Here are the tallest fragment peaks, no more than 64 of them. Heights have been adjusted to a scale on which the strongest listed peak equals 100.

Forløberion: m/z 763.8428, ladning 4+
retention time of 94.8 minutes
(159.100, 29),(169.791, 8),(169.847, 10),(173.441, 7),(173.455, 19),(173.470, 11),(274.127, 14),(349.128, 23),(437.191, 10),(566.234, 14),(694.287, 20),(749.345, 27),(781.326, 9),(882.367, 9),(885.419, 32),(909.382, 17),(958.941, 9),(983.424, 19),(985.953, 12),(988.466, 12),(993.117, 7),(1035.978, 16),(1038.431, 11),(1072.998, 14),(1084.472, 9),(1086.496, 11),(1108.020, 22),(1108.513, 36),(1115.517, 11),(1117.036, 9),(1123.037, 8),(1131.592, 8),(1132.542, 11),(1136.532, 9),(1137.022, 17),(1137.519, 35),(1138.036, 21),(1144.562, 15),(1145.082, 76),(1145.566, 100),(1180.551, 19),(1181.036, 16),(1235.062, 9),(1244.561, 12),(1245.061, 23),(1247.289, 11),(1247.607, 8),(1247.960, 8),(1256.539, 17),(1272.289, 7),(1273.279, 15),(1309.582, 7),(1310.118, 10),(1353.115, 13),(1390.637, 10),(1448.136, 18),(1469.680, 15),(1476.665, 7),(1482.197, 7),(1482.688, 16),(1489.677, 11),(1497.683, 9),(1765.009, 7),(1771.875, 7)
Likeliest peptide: NGC(cam)RPFC(cam)EVYVGEERVTTTSQEYDR
Posterior probability: 0.99
Modified residues: carbamidomethylation on C3 and carbamidomethylation on C7; Elemental formula: C127H194N38O46S2; Mass error: -1.0 ppm; Intensity explained: 41%; Bonds covered: 14 of 24; Protein: Cyclin-G-associated kinase (Gak, Q99KY4); Protein's organism: Mus musculus; Observed mass: 3051.342 Da; Order not shown by the fragments: N1-C3, R4-F6, Y10-V16
Marked peaks: 159.100: z1 | 274.127: z2 | 349.128: c3 | 437.191: z3 | 566.234: z4 | 694.287: z5 | 749.345: c6 | 781.326: z6 | 882.367: z7 | 909.382: c7 | 958.941: z16^2 | 983.424: z8 | 1035.978: c17^2 | 1038.431: c8 | 1072.998: z18^2 | 1084.472: z9 | 1086.496: c18^2 | 1137.022: c19^2 | 1137.519: c19^2 M+1 | 1180.551: c20^2 | 1244.561: c21^2 | 1245.061: c21^2 M+1 | 1353.115: z22^2 | 1390.637: c23^2 | 1448.136: c24^2 | 1469.680: z12+H

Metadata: Species of origin: Mus musculus. Sample details: run type: fraction series; strain: C57BL/6; material: hippocampus; extract: synaptosome fraction; treatment: DSSO cross-linking; fraction: SCX fraction 19. Peptides were produced with trypsin as the protease. Mass spectrometer: LTQ Orbitrap Elite. Fragmentation method: ETD.